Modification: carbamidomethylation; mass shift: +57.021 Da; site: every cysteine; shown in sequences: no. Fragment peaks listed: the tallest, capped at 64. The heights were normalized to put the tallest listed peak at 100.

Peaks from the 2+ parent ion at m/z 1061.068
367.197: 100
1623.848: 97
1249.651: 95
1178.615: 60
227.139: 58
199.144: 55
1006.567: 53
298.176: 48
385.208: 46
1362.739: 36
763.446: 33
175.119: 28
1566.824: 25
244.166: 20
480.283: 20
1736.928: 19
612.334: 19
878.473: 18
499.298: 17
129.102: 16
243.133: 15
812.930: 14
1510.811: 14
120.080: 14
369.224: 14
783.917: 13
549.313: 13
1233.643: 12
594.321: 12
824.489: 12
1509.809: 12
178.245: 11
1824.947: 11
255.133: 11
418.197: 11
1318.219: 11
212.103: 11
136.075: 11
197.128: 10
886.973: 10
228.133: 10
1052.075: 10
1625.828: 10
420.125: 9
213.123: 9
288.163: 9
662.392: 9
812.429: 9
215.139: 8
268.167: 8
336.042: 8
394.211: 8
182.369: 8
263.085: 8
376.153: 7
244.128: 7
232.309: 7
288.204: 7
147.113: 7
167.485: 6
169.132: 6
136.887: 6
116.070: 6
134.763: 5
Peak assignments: y1 (175.119) | y2 (288.204) | y4 (549.313) | y5 (662.392) | y6 (763.446) | y7 (878.473) | y8 (1006.567) | y10 (1178.615) | y11 (1249.651) | y12 (1362.739) | y13 (1509.809) | y14 (1566.824) | y14^2 (783.917) | y15 (1623.848) | y15^2 (812.429) | y16 (1736.928) | b2 (227.139) | b3 (298.176) | b4 (385.208) | b7 (612.334) | b4-H2O (367.197) | b5-H2O (480.283) | b7-H2O (594.321) | a2 (199.144) | internal TI-H2O (197.128) | internal TI (215.139) | internal IN (228.133) | internal DK (244.128) | F immonium (120.080) | y15^2 13C (812.930) | y13 13C (1510.811)
Top candidate: (+26)-SLASIGGFIAGDKDTINFLR (probable, 85%)
Modifications: an acetaldehyde adduct on the N-terminus
Calculated monoisotopic mass: 2120.1266 Da
Share of listed intensity explained: 75%
Precursor neutral mass: 2120.121 Da
Stretches of unproven order: S1-L2, G11-D12, N17-F18

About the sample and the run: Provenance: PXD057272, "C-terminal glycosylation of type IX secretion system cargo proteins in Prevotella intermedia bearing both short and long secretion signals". The biological material was derived from Prevotella intermedia ATCC 25611 = DSM 20706. Protease used: trypsin. Measurements were performed with Orbitrap Fusion Lumos as the instrument.